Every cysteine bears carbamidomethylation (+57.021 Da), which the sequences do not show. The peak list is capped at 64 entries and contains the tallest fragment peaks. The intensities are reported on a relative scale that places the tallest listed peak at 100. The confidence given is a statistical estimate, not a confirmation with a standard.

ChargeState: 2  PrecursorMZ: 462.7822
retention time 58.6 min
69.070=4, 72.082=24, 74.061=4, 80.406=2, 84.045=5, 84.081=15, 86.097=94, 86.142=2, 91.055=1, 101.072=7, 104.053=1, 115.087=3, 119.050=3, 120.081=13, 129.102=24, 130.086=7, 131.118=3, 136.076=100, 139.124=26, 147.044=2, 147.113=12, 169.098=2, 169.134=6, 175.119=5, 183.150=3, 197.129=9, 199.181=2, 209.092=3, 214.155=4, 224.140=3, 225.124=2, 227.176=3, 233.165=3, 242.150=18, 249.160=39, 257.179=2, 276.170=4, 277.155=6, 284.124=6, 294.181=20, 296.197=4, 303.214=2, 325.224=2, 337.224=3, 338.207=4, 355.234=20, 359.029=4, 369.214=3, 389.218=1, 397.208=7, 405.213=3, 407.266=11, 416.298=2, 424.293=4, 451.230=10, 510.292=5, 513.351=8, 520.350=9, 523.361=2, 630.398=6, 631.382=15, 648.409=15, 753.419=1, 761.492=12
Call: YLQLLFK
Assignment confidence: very high, 99%
Bonds covered: 6 of 6 | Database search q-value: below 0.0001 | Measured neutral mass: 923.550 Da
Interpreted peaks:
* 147.113 = y1 +K
* 294.181 = y2 +F
* 407.266 = y3 +L
* 520.350 = y4 +L
* 648.409 = y5 +Q
* 761.492 = y6 +L
* 277.155 = b2 +YL
* 405.213 = b3 +Q
* 631.382 = b5 +LL
* 129.102 = y1-H2O
* 130.086 = y1-NH3
* 276.170 = y2-H2O
* 249.160 = a2
* 199.181 = int(LL-CO)
* 214.155 = int(LQ-CO)
* 227.176 = int(LL)
* 242.150 = int(LQ)
* 355.234 = int(LQL)
* 84.045 = imm. Q-NH3
* 84.081 = imm. K-NH3
* 86.097 = imm. L/I
* 101.072 = imm. Q
* 120.081 = imm. F
* 136.076 = imm. Y

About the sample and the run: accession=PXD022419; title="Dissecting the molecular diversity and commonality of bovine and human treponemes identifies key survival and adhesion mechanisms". Sample conditions: organism: Treponema phagedenis; material: cell pellet. Enzyme: trypsin. Note that the instrument was Q Exactive.